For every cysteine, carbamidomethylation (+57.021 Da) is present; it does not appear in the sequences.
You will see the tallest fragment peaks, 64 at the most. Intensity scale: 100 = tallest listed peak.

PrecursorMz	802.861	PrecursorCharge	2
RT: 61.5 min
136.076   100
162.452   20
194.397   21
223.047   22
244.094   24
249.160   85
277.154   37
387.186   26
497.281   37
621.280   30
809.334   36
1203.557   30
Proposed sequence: YINEYLGMSEEEK
How sure: strong, 90%
Modified residues: none
Molecular formula: C70H105N15O26S
Calculated monoisotopic mass: 1603.7076 Da
Share of listed intensity explained: 72%
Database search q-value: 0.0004
Protein's organism: Streptococcus pneumoniae
Precursor neutral mass: 1603.707 Da
Order not shown by the fragments: Y1-I2, N3-L6, G7-M8, S9-K13
What each peak is: imm Y (136.076); a2 (249.160); b2 (277.154); y7 (809.334); y5 (621.280); y3-H2O (387.186); NE internal (244.094)

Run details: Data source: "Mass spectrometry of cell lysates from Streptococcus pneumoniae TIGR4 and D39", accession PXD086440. Species in the dataset: Streptococcus pneumoniae TIGR4 and Streptococcus pneumoniae D39. Proteins were cut into peptides with trypsin. Which instrument? Q Exactive HF.